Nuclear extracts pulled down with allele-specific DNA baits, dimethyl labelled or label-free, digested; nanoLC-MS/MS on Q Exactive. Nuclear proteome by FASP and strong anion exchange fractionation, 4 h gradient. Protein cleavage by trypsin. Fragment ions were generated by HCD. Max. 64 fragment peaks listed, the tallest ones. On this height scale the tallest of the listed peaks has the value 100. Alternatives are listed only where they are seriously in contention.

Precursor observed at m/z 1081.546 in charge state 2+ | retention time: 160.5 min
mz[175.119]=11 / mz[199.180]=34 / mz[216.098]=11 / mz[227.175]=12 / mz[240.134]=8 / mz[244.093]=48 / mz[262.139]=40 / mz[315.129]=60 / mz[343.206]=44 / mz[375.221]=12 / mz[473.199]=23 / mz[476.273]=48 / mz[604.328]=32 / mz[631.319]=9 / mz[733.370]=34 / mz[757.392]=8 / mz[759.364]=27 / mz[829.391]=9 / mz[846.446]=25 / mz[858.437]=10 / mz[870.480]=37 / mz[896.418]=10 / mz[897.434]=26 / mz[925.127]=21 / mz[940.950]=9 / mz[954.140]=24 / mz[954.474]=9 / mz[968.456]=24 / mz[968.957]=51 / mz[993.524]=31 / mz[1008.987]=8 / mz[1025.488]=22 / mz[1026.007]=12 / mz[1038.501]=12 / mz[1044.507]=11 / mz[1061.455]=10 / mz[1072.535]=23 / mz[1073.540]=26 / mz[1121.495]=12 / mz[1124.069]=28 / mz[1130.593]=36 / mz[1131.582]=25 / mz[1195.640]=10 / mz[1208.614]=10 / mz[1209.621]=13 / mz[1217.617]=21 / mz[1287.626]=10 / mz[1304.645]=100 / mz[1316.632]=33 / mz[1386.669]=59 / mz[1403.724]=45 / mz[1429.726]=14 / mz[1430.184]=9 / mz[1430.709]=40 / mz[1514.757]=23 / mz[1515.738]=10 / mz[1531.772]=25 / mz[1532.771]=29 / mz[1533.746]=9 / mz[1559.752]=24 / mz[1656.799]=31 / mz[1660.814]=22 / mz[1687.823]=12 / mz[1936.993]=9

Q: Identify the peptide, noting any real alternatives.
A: LLGSMEQVSSHFLEQTLDK
Estimated confidence: 99%

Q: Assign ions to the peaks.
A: 1304.645 is y11, 1386.669 is y12-NH3, 968.957 is y17 2+ isotope, 476.273 is y4, 1403.724 is y12, 262.139 is y2, 1130.593 is y9, 733.370 is y6, 199.180 is a2, 1316.632 is b12, 604.328 is y5, 993.524 is y8, 1532.771 is y13 isotope, 759.364 is b7, 1531.772 is y13, 846.446 is y7, 968.456 is y17 2+, 1514.757 is y13-NH3, 1072.535 is parent-H2O 2+, 1660.814 is y14, 1217.617 is y10, 1429.726 is b13, 375.221 is y3, 227.175 is b2, 1287.626 is y11-NH3, 858.437 is b8, 896.418 is y15 2+, 631.319 is b6, 757.392 is y13-H2O 2+

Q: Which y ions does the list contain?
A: y2, y3, y4, y5, y6, y7, y8, y9, y10, y11, y12, y13, y14, y15 and y17.